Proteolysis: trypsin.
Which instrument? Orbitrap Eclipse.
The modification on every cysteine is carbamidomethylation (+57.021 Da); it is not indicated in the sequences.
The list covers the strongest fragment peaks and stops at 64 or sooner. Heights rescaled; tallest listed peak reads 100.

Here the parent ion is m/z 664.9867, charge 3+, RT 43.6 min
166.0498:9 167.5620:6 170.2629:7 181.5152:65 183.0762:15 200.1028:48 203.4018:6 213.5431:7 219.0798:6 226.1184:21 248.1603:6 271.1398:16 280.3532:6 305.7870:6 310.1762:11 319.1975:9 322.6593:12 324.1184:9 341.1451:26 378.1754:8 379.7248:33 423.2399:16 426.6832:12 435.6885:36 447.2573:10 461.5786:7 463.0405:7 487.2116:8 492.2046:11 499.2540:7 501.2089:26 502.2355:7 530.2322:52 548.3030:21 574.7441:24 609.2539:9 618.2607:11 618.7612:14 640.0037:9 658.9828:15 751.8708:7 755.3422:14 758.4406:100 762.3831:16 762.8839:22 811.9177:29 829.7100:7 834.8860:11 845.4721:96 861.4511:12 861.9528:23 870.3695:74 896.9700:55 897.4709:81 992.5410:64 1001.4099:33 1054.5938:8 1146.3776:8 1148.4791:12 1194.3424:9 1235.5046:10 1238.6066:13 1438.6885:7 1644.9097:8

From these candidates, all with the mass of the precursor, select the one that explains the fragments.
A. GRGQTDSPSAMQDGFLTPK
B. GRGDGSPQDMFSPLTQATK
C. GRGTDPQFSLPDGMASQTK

Choose B, GRGDGSPQDMFSPLTQATK. The number of matched b and y ions is 0 for A, 21 for B and 1 for C.

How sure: confident
Assignments: 200.1028 = int(QA); 226.1184 = int(PQ); 248.1603 = y2; 319.1975 = y3; 341.1451 = int(PQD); 378.1754 = b8++; 379.7248 = y7++; 423.2399 = y8++; 426.6832 = b9-H2O++; 435.6885 = b9++; 447.2573 = y4; 492.2046 = b10-H2O++; 501.2089 = b10++; 502.2355 = a6; 530.2322 = b6; 548.3030 = y5; 574.7441 = b11++; 609.2539 = b12-H2O++; 618.2607 = b12++; 618.7612 = b12++ isotope; 658.9828 = precursor-H2O+++; 755.3422 = b8; 758.4406 = y7; 845.4721 = y8; 870.3695 = b9; 992.5410 = y9; 1001.4099 = b10; 1148.4791 = b11; 1235.5046 = b12; 1238.6066 = y11